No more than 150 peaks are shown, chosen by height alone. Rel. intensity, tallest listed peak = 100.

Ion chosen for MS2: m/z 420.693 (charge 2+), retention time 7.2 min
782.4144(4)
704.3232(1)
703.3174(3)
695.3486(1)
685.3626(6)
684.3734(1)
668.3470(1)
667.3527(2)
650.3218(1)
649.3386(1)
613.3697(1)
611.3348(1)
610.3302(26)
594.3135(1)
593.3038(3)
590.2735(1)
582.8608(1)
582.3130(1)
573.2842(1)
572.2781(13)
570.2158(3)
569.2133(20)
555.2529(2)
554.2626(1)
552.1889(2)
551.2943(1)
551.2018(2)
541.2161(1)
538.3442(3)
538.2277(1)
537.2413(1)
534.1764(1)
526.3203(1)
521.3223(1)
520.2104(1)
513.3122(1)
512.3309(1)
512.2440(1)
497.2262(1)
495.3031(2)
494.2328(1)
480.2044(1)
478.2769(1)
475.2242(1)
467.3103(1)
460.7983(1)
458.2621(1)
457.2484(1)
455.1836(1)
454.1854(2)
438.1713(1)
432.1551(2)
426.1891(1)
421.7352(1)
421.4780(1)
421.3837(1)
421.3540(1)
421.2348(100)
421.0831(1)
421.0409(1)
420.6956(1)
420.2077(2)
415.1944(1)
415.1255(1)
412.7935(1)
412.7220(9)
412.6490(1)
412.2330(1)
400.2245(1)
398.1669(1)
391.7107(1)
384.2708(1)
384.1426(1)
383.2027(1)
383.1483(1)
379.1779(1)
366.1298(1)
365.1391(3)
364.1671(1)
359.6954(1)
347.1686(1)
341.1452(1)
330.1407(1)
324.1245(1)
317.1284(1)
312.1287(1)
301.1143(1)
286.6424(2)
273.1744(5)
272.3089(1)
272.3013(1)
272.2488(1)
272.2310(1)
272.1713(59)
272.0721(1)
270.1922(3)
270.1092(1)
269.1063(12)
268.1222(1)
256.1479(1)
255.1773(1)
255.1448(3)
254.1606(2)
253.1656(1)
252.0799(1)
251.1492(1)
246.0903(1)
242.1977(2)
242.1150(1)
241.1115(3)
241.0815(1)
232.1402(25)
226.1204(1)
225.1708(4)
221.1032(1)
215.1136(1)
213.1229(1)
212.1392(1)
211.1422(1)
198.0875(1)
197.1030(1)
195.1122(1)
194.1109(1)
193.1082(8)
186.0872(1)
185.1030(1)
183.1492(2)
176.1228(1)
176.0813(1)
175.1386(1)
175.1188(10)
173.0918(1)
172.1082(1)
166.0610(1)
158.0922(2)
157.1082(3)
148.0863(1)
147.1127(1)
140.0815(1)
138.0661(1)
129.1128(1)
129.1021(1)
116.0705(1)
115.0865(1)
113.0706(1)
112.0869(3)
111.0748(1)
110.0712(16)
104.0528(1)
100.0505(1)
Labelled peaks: 175.1188 y1, 272.1713 y2, 572.2781 y5, 286.6424 y5^2, 703.3174 y6, 269.1063 b2, 383.1483 b3, 454.1854 b4, 569.2133 b5, 157.1082 y1-H2O, 158.0922 y1-NH3, 254.1606 y2-H2O, 255.1448 y2-NH3, 554.2626 y5-H2O, 555.2529 y5-NH3, 365.1391 b3-H2O, 551.2018 b5-H2O, 552.1889 b5-NH3, 241.1115 a2, 426.1891 a4, 541.2161 a5, 186.0872 NA internal, 246.0903 MN internal, 301.1143 NAD internal, 317.1284 MNA internal, 398.1669 NADP internal, 432.1551 MNAD internal, 104.0528 imm(M), 110.0712 imm(H), 112.0869 imm(R-NH3), 129.1128 imm(R), 111.0748 imm(H) 13C, 176.1228 y1 13C, 242.1150 a2 13C, 256.1479 y2-NH3 13C, 270.1092 b2 13C, 570.2158 b5 13C, 573.2842 y5 13C, 704.3232 y6 13C
Match: HMNADPR
Assignment confidence: 0.99
Modifications: none; Share of listed intensity explained: 41%; Bond coverage: 6 of 6; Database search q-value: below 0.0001; Source protein: OsmC family protein (Amuc_0342, B2UMX5); Position in protein: 79-85; Taxon: Akkermansia muciniphila
Further peaks fit a co-eluting peptide: RIPQDGR, 2+, precursor 421.24. Ions: 232.1402 y2, 270.1922 b2, 347.1686 y3, 475.2242 y4, 495.3031 b4, 610.3302 b5, 667.3527 b6, 685.3626 y6

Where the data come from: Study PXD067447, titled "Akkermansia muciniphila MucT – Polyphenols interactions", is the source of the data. Organism: Akkermansia muciniphila ATCC BAA-835. The study examines how the gut bacterium Akkermansia muciniphila MucT adapts at the proteome level to dietary proanthocyanidins, with attention to iron acquisition and xenosiderophore uptake. Cultures were grown in basal medium with cranberry PACs, grape skin PACs, urolithin A or a vehicle control, in triplicate, and harvested after 12 and 21 hours. Sample conditions: strain: MucT (ATCC BAA-835); material: cells; medium: basal medium; treatment: vehicle control; time: 21 h. The enzyme used for digestion was trypsin. MS instrument: Orbitrap Exploris 480 | fragmentation: HCD.